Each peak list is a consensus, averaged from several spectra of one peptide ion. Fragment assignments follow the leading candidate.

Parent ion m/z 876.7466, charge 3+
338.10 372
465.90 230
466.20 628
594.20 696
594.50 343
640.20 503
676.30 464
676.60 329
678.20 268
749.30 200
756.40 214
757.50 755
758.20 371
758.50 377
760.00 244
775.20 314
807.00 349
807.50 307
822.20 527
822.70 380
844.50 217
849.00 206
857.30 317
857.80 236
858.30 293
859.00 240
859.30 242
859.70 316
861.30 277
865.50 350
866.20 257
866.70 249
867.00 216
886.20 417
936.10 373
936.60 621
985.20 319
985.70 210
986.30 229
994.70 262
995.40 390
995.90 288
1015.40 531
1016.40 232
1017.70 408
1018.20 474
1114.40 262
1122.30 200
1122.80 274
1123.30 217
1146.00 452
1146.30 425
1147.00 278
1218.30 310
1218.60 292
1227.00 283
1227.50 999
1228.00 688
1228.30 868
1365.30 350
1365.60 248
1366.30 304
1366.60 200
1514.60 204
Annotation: y2 +YR (338.10), y3 +Q (466.20), y4 +Q (594.20), y6 +EY (886.20), y7 +E (1015.40), y8 +V (1114.40), y13²⁺ (822.20), y16²⁺ +PFT (995.40), y19²⁺ +PAS (1122.80), b7 (640.20), b15 (1514.60), b15²⁺ (758.20), b16²⁺ +V (807.50), b18²⁺ +EE (936.60), b19²⁺ +Y (1018.20), b21²⁺ +QQ (1146.00), b22²⁺ +Y (1227.50), b22-H2O²⁺ (1218.60), b15-H2O²⁺ or b15-NH3²⁺ (749.30), y7 isotope (1016.40)
Hits:
- GEPTPASPFTPFADVVEEYQQYR (0.90)
Mods: none; Monoisotopic mass: 2627.2180 Da; Explained intensity: 38%; Backbone bonds with an ion: 11 of 22; Species: Escherichia coli; Order not shown by the fragments: G1-T4, P5-S7, P8-T10, P11-V15

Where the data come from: Taxonomy: Escherichia coli. Fragmentation = CID. Fragment tolerance: 0.5 m/z.